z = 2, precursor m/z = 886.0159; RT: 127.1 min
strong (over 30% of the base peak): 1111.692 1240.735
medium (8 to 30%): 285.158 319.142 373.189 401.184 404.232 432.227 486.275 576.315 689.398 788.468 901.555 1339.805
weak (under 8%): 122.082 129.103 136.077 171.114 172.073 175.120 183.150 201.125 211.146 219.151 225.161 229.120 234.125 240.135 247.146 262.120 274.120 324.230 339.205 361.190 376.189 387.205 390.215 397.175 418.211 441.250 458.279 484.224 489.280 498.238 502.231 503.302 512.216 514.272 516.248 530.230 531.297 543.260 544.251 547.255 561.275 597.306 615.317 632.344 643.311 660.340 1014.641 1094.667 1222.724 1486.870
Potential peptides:
1) IGNFVEPIIVISNSLR - near certain
Elemental formula: C81H135N21O23
Theoretical neutral mass: 1770.0040 Da
Error: +7.5 ppm
Protein match: Secreted protein, putative (8041209, B7QH79)
Protein positions: 222-237
Taxon: Ixodes scapularis
Residues whose order the peaks leave open: I1-G2, N13-L15
Fragment matches:
b2	171.114
internal GN	172.073
y1	175.120
internal PI-CO	183.150
internal IS	201.125
internal PI	211.146
internal FV-CO	219.151
internal VE	229.120
internal NF-CO	234.125
internal FV	247.146
internal NF	262.120
b3	285.158
internal GNF	319.142
internal PII	324.230
internal NFV	361.190
internal FVE	376.189
a4	404.232
internal GNFV	418.211
b4	432.227
y4	489.280
a5	503.302
b5-NH3	514.272
b5	531.297
y5	576.315
a6	632.344
b6-NH3	643.311
b6	660.340
y6	689.398
y7	788.468
y8	901.555
y9	1014.641
y10-NH3	1094.667
y10	1111.692
y11-H2O	1222.724
y11	1240.735
y12	1339.805
y13	1486.870

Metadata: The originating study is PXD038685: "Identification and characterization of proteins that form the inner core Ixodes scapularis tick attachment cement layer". Species in the dataset: Ixodes scapularis and Oryctolagus cuniculus. Enzyme: trypsin. Measurements were performed with Q Exactive HF as the instrument.